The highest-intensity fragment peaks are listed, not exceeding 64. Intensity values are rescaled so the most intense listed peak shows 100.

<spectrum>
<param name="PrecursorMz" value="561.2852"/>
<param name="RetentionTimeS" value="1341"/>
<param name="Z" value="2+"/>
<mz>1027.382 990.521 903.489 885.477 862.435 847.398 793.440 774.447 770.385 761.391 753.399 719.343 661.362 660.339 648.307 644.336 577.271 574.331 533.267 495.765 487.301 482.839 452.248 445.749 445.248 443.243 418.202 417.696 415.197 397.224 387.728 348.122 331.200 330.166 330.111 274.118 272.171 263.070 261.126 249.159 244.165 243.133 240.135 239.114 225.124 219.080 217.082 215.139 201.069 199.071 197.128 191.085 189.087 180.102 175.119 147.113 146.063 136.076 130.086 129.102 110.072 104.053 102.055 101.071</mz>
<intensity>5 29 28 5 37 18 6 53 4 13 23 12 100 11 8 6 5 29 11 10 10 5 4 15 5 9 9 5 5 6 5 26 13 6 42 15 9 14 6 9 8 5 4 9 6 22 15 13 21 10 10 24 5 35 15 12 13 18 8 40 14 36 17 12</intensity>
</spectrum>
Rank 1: MSELSSSRPK [99%]
Modifications: none | Calculated monoisotopic mass: 1120.5547 Da | Precursor mass error: +1.1 ppm | Protein's organism: Homo sapiens
Annotation: imm(E) 102.055; imm(M) 104.053; y1-H2O 129.102; y1-NH3 130.086; y1 147.113; internal SE-CO 189.087; a2 191.085; internal SE-H2O 199.071; b2-H2O 201.069; internal EL-CO 215.139; internal SE 217.082; b2 219.080; internal EL-H2O 225.124; internal EL 243.133; y2 244.165; b3-H2O 330.111; internal SEL 330.166; b3 348.122; y7^2 387.728; internal SSSR 418.202; y8-H2O^2 443.243; y8^2 452.248; y4 487.301; y9^2 495.765; y5 574.331; y6-NH3 644.336; y6 661.362; y7 774.447; y8-H2O 885.477; y8 903.489; y9 990.521

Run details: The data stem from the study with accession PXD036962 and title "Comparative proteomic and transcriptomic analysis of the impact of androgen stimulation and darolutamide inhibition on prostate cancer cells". Source species: Homo sapiens. Experimental condition: strain: VCaP; material: prostate cancer cell line. Peptides were generated by digestion with trypsin. Tandem mass spectra were obtained on Q Exactive Plus by means of HCD fragmentation.